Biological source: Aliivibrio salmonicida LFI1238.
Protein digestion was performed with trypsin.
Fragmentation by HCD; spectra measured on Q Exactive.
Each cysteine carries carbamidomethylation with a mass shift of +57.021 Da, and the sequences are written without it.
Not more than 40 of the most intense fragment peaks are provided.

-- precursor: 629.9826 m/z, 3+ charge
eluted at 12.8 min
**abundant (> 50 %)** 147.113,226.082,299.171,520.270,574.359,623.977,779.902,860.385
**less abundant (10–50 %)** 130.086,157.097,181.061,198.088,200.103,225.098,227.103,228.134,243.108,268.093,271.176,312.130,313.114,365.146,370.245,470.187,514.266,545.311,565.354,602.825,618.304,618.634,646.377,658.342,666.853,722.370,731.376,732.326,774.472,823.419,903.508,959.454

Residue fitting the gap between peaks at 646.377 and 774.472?
It works out to 128.095, which fits lysine (K) (residue mass 128.095).

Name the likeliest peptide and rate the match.
QNSPEQDSVEKEELKK, firm

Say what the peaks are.
| m/z | ion |
|---|---|
| 147.113 | y1 |
| 646.377 | y5 |
| 774.472 | y6 |
| 903.508 | y7 |
| 545.311 | y9++ |
| 602.825 | y10++ |
| 666.853 | y11++ |
| 731.376 | y12++ |
| 779.902 | y13++ |
| 520.270 | y13+++ |
| 823.419 | y14++ |
| 243.108 | b2 |
| 130.086 | y1-NH3 |
| 658.342 | y11-NH3++ |
| 722.370 | y12-H2O++ |
| 225.098 | b2-H2O |
| 226.082 | b2-NH3 |
| 312.130 | b3-H2O |
| 313.114 | b3-NH3 |
| 623.977 | precursor-H2O+++ |
| 227.103 | internal-PE |
| 470.187 | internal-PEQD |